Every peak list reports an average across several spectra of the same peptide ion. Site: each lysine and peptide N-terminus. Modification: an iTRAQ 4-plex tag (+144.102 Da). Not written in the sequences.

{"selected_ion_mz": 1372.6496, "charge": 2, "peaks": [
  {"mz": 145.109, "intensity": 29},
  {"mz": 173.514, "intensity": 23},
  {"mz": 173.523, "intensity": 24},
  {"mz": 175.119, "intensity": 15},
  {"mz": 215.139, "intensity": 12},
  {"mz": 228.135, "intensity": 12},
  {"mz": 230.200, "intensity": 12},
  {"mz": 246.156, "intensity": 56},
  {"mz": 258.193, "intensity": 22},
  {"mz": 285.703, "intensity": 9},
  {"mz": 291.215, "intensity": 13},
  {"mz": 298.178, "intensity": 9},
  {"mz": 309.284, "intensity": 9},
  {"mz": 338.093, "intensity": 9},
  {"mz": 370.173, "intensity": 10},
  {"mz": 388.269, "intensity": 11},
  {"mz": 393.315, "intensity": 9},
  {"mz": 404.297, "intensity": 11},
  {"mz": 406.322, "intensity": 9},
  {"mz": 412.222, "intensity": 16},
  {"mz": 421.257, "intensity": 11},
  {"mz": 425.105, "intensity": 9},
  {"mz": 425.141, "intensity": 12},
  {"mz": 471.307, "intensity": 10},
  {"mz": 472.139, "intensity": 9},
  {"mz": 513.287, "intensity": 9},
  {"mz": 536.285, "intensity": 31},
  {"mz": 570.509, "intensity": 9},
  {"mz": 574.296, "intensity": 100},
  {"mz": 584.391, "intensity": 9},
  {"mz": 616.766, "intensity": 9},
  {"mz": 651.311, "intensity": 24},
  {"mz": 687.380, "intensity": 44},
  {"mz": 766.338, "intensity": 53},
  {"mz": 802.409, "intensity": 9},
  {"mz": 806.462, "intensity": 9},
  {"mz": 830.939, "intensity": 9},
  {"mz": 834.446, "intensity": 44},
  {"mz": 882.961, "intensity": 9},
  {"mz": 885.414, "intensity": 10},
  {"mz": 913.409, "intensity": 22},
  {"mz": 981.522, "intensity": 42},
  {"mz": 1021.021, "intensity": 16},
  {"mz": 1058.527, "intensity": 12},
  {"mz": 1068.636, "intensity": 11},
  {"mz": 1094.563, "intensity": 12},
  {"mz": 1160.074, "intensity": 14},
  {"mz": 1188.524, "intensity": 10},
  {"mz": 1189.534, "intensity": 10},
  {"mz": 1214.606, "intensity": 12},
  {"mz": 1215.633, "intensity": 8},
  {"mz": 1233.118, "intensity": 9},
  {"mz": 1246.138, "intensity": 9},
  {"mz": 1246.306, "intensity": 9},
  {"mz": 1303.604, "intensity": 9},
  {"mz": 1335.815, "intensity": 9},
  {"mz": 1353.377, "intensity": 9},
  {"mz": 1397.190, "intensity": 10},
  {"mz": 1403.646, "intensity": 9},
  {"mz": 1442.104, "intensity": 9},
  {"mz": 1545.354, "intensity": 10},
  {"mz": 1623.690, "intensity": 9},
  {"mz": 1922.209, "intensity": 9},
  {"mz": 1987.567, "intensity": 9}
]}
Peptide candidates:
1. IYDDDFFQNLDGVANALDNVDAR (prob. 0.99)
Modifications: only the fixed ones | Residues the ladder does not order: F7-Q8, N9-D11, G12-V13, A14-A16, L17-D18, N19-D21
Peak assignments:
m/z 145.109: tag ion
m/z 175.119: y1+
m/z 228.135: GVA internal
m/z 230.200: a1+
m/z 246.156: y2+
m/z 258.193: b1+
m/z 421.257: b2+
m/z 536.285: b3+
m/z 574.296: y5+
m/z 651.311: b4+
m/z 766.338: b5+
m/z 802.409: y7+
m/z 885.414: a6+
m/z 913.409: b6+
m/z 1058.527: y10+
m/z 1188.524: b8+
m/z 1189.534: b8+ isotope
m/z 1214.606: y12+

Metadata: Biological source: Plasmodium falciparum. Fragmentation was done with HCD.